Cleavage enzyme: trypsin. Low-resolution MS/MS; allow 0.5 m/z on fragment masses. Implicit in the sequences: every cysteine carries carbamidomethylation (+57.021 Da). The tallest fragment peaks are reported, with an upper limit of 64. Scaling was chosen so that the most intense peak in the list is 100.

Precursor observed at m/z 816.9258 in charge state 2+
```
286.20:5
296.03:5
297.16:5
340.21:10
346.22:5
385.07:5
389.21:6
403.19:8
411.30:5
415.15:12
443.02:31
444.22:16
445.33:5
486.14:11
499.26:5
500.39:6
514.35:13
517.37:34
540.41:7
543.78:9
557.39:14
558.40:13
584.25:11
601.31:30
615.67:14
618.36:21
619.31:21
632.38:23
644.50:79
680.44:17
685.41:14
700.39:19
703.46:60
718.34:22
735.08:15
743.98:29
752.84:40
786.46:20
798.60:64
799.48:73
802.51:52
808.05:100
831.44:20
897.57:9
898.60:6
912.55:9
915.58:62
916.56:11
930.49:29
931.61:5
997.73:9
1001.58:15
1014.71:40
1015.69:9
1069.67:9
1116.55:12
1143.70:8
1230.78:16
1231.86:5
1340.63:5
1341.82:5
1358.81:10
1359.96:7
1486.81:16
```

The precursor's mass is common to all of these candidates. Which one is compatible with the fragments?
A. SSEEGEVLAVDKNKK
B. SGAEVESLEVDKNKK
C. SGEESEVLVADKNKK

C, which is SGEESEVLVADKNKK. b and y ions matched: 16 for A, 10 for B and 21 for C.

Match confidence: secure, 99%
Assignments: b4-H2O 385.07 | y3 389.21 | b4 403.19 | y4-NH3 500.39 | y4 517.37 | b6-H2O 601.31 | b6 619.31 | y5 632.38 | y12++ 680.44 | y6-H2O 685.41 | b7-H2O 700.39 | y6 703.46 | b7 718.34 | b14++ 743.98 | y7 802.51 | precursor-H2O++ 808.05 | b8 831.44 | y8-H2O 897.57 | b9-H2O 912.55 | y8 915.58 | y8 isotope 916.56 | b9 930.49 | b9 isotope 931.61 | y9-NH3 997.73 | b10 1001.58 | y9 1014.71 | y9 isotope 1015.69 | b11 1116.55 | y10 1143.70 | y11 1230.78 | y11 isotope 1231.86 | b13-H2O 1340.63 | y12-H2O 1341.82 | b13 1358.81 | b13 isotope 1359.96 | b14 1486.81